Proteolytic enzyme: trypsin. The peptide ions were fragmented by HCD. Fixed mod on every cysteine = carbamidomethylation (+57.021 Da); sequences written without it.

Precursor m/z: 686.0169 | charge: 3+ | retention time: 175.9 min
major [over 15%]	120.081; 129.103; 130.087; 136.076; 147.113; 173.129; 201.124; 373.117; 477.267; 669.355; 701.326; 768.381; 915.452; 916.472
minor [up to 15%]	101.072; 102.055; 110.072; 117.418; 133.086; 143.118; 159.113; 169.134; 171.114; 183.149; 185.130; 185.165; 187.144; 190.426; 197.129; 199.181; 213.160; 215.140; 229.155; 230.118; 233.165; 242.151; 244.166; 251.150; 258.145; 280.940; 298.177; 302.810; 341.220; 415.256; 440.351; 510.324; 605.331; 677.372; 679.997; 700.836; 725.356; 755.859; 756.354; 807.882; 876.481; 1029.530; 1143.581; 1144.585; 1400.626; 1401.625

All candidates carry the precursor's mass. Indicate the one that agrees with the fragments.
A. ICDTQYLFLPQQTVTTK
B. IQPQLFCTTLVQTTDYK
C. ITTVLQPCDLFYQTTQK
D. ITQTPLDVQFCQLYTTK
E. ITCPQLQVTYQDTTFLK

C. Matched fragment ions of the b and y series: 2 for A, 2 for B, 10 for C, 2 for D and 2 for E.

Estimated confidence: confident, 99%
Matched peaks: 147.113 = y1, 477.267 = y4, 605.331 = y5, 768.381 = y6, 915.452 = y7, 1143.581 = y9, 1400.626 = y11, 700.836 = y11++, 215.140 = b2, 415.256 = b4, 129.103 = y1-H2O, 130.087 = y1-NH3, 258.145 = y2-NH3, 755.859 = y12-H2O++, 756.354 = y12-NH3++, 197.129 = b2-H2O, 298.177 = b3-H2O, 510.324 = b5-H2O, 187.144 = a2, 173.129 = internal TV-CO, 185.165 = internal VL-CO, 201.124 = internal TV, 213.160 = internal VL, 242.151 = internal LQ, 341.220 = internal VLQ, 373.117 = internal PCD, 101.072 = Q immonium, 120.081 = F immonium, 136.076 = Y immonium, 1144.585 = y9 isotope, 1401.625 = y11 isotope